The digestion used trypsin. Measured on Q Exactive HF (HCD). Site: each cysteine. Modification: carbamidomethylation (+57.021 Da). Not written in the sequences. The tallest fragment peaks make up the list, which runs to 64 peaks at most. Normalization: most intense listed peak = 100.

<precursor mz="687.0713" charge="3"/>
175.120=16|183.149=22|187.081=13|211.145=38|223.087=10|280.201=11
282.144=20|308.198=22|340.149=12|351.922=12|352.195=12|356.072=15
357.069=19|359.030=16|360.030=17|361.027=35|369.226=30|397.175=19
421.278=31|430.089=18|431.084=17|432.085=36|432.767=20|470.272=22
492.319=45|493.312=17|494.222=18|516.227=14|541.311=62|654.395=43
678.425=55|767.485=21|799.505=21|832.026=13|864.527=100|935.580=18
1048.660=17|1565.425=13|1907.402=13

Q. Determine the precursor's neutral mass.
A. Subtract 1.00728 from the m/z and multiply the result by 3: 2058.192 Da.

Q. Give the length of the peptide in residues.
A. Its length is 20 residues.

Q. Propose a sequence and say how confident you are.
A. (-17.03)-QEVGPPLPPLLAPLIATPPR [99%]

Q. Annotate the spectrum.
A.
- y1, 175.120
- int(PL-28), 183.149
- int(PL), 211.145
- int(PPL), 308.198
- b3, 340.149
- y3-17, 352.195
- y3, 369.226
- b4, 397.175
- y8(2+), 432.767
- y4, 470.272
- int(PPLLA), 492.319
- b5, 494.222
- y5, 541.311
- y6, 654.395
- y13(2+), 678.425
- y7, 767.485
- y16(2+), 832.026
- y8, 864.527
- y9, 935.580
- y10, 1048.660

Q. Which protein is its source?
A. Little elongation complex subunit 1 (ICE1, Q9Y2F5), residues 1626 to 1645.

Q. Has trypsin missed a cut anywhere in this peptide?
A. No.

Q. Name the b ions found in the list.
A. b3, b4 and b5.

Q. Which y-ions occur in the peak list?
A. y1, y3, y4, y5, y6, y7, y8, y9, y10, y13 and y16.